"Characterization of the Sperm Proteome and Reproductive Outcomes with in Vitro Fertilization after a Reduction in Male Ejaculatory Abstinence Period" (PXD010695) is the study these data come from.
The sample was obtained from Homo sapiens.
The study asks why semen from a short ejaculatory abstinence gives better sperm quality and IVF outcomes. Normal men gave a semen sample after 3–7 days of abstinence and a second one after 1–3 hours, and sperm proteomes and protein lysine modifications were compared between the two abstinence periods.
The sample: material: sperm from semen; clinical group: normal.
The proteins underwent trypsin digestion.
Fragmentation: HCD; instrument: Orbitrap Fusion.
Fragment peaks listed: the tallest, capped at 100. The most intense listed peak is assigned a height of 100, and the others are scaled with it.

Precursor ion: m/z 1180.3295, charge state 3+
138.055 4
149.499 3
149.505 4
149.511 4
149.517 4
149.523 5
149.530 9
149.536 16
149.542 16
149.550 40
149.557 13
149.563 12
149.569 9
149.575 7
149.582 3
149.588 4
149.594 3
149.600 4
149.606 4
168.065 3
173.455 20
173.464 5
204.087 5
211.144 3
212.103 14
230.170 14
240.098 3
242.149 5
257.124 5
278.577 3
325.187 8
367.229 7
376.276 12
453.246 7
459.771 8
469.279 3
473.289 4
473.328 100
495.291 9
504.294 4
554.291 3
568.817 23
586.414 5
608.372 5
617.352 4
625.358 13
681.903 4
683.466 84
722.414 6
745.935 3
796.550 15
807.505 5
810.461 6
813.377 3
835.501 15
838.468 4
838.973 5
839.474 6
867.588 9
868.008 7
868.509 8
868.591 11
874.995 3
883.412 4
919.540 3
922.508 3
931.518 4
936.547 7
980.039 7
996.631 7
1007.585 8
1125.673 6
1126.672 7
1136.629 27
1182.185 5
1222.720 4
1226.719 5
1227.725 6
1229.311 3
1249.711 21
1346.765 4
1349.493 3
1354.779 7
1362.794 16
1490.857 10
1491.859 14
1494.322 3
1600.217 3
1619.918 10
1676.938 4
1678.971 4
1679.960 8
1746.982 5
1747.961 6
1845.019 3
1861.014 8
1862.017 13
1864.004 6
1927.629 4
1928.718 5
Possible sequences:
  [+229.1629]-HGLANLTAELLQQGANPNLQTEEALPLPK[+229.1629] (very strong)
Modified residues: a TMT 6/10/11-plex tag on the N-terminus and a TMT 6/10/11-plex tag on K29; Molecular formula: C151[13C]8H262N40[15N]2O48; Calculated mass: 3537.9561 Da; Bond coverage: 23 of 28; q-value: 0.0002; Protein match: Rabankyrin-5 (ANKFY1, Q9P2R3); Position in protein: 501-529; Organism: Homo sapiens; Residues whose order the peaks leave open: G2-A4, Q13-G14, P17-L19
Peak identities:
376.276: y1
473.328: y2
586.414: y3
683.466: y4
796.550: y5
867.588: y6
996.631: y7
1125.673: y8
1226.719: y9
1354.779: y10
1678.971: y13
367.229: b1
608.372: b4
722.414: b5
835.501: b6
936.547: b7
1007.585: b8
504.294: b8(2+)
1136.629: b9
568.817: b9(2+)
1249.711: b10
625.358: b10(2+)
1362.794: b11
681.903: b11(2+)
1490.857: b12
745.935: b12(2+)
838.468: b14(2+)
1746.982: b15
1861.014: b16
459.771: b7-H2O(2+)
495.291: b8-H2O(2+)
807.505: a6
211.144: int(LP)
212.103: int(NP)
242.149: int(LQ)
257.124: int(QQ)
325.187: int(PNL)
453.246: int(PNLQ)
554.291: int(PNLQT)
230.170: intact tag
838.973: b14(2+) 13C
839.474: b14(2+) 13C2
1126.672: y8 13C
1227.725: y9 13C
1491.859: b12 13C
1862.017: b16 13C